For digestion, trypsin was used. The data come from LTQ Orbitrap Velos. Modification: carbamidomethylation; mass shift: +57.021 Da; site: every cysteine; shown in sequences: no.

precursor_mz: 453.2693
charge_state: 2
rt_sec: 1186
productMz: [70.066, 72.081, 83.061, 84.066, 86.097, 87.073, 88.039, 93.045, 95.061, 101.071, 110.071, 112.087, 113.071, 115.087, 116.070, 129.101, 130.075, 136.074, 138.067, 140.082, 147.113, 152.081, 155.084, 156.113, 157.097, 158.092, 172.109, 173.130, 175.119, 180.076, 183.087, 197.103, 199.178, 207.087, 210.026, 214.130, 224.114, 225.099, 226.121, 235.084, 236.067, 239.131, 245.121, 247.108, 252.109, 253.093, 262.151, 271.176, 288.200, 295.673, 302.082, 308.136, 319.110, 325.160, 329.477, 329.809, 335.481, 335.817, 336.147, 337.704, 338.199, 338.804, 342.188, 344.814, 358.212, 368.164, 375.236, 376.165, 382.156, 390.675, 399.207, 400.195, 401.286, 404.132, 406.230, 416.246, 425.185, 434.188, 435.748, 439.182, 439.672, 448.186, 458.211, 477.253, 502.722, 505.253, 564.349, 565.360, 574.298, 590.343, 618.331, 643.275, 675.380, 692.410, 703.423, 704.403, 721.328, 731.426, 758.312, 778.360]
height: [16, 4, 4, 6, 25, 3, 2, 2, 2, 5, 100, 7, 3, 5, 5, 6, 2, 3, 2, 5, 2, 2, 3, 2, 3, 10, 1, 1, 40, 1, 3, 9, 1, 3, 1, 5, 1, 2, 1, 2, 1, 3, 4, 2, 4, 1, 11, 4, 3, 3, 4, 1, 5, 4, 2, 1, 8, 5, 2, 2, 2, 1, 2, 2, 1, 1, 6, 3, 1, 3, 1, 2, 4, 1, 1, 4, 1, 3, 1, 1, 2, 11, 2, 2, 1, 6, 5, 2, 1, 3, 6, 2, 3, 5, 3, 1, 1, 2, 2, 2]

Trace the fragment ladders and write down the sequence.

In neutral form, the 2+ precursor at m/z 453.2693 has a mass of 904.524 Da.

y ladder (C-terminus first), start = water + proton (19.018):
y1 175.119: +156.101 = R
y2 288.200: +113.081 = L/I
y3 401.286: +113.086 = L/I
y4 564.349: +163.063 = Y
y5 692.410: +128.061 = Q
Spacing between the final y ion and MH+: 213.12 = a gap consistent with G + R, or N + V

b series, reading in from the N-terminus, initial value a proton (1.007):
b2 214.130: +213.123 = a gap consistent with G + R, or N + V
b3 342.188: +128.058 = Q
b4 505.253: +163.065 = Y
b5 618.331: +113.078 = L/I
b6 731.426: +113.095 = L/I
The gap from the last b ion to the whole peptide (MH+, less water) is 156.09, which corresponds to R

Reading, N- to C-terminus: <gap 213.123>QYLLR (unresolved stretches are given as masses). I and L are not distinguished.

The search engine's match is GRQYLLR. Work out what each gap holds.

The gap of 213.123 is GR, calculated 213.123.
The peptide's calculated mass is 904.524 Da.

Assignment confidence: 95%
Peaks accounted for: {"86.097": "immonium L/I", "101.071": "immonium Q", "112.087": "immonium R-NH3", "136.074": "immonium Y", "158.092": "y1-NH3", "175.119": "y1", "197.103": "b2-NH3", "214.130": "b2", "271.176": "y2-NH3", "288.200": "y2", "325.160": "b3-NH3", "338.199": "y5-NH3++", "342.188": "b3", "401.286": "y3", "416.246": "y6-NH3++", "477.253": "a4", "505.253": "b4", "564.349": "y4", "590.343": "a5", "618.331": "b5", "675.380": "y5-NH3", "692.410": "y5", "703.423": "a6", "731.426": "b6"}